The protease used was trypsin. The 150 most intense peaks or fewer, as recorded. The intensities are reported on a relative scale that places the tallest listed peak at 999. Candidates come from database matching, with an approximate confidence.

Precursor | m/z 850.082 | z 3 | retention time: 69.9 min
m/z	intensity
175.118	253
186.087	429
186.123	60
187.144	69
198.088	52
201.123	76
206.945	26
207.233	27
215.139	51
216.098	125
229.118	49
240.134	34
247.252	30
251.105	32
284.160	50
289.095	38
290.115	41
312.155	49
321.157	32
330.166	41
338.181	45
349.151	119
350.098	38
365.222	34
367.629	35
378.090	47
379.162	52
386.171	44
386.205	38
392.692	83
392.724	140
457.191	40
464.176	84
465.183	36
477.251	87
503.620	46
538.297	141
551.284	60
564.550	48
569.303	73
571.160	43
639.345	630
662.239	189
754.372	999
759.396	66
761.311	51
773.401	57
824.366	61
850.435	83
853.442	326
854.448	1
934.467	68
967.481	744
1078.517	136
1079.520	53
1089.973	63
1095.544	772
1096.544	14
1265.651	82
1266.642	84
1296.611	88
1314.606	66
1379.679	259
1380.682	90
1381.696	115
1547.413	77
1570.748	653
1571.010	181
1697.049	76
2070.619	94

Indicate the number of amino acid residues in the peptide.
22 amino acid residues.

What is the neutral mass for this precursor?
The value is 2547.224 Da, the product of (m/z − 1.00728) and 3.

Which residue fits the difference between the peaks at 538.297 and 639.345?
Observed 101.048, residue mass 101.048, matched to threonine (T).

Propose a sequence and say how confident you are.
NAYDLTYNTLNGIQNVDTSLYR [secure]

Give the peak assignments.
175.12 [y1]; 186.09 [b2]; 187.14 [int(LT-CO)]; 198.09 [int(NT-H2O)]; 201.12 [int(SL)]; 215.14 [int(LT)]; 216.10 [int(NT)]; 229.12 [int(DL)]; 312.16 [int(DLT-H2O)]; 321.16 [a3]; 330.17 [int(DLT)]; 338.18 [y2]; 349.15 [b3]; 379.16 [int(TYN)]; 386.21 [int(TLNG)]; 464.18 [b4]; 465.18 [b4 M+1]; 538.30 [y4]; 639.35 [y5]; 754.37 [y6]; 853.44 [y7]; 854.45 [y7 M+1]; 967.48 [y8]; 1078.52 [y9-NH3]; 1079.52 [y9-NH3 M+1]; 1095.54 [y9]; 1096.54 [y9 M+1]; 1265.65 [y11]; 1379.68 [y12]; 1380.68 [y12 M+1]; 1381.70 [y12 M+2]

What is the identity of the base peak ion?
The peak at m/z 754.372 is y6: the last 6 residues (DTSLYR), charge 1+.